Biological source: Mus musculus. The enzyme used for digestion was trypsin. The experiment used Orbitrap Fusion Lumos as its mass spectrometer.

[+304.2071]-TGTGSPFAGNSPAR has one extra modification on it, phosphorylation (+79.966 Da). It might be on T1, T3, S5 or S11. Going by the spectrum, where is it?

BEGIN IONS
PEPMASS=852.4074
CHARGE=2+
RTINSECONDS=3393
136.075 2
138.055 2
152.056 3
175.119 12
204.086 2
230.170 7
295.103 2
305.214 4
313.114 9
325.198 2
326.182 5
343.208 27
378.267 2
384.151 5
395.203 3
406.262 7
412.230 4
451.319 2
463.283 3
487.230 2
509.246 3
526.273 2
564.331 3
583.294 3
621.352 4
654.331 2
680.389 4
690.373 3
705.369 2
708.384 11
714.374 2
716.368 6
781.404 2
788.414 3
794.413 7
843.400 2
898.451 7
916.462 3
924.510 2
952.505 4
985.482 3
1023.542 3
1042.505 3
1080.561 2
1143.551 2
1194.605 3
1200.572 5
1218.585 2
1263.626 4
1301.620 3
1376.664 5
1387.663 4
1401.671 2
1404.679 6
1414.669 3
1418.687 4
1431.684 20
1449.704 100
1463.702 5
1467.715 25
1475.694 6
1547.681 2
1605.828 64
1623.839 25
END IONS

With the modification at S11, the peptide reads [+304.2071]-TGTGSPFAGNS[+79.9663]PAR. The modification must be on S11, not on S5, to fit b5 at 708.384, b7 at 952.505 and b10 at 1194.605. Judged by b4 at 621.352, b5 at 708.384 and b7 at 952.505, the fit is to S11 and not to T3. b1 at 406.262, b4 at 621.352 and b5 at 708.384 can be matched with the modification on S11, but not with it on T1.

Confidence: almost certain, 99%
Peak assignments:
343.208  y3
175.119  y1
708.384  b5
898.451  y9-H3PO4
406.262  b1
1200.572  y13-H3PO4
326.182  y3-NH3
1263.626  b11-H3PO4
412.230  y4-H3PO4
305.214  intact tag
621.352  b4
952.505  b7
680.389  a5
1042.505  y11-H3PO4
583.294  y6-H3PO4
1194.605  b10
1023.542  b8
564.331  b3
690.373  b5-H2O
463.283  b2
985.482  y10-H3PO4
1143.551  y12-H3PO4
654.331  y7-H3PO4
1080.561  b9
325.198  y3-H2O
378.267  a1
843.400  prec-H2O++
924.510  a7
487.230  internal PFAGN
526.273  y5-H3PO4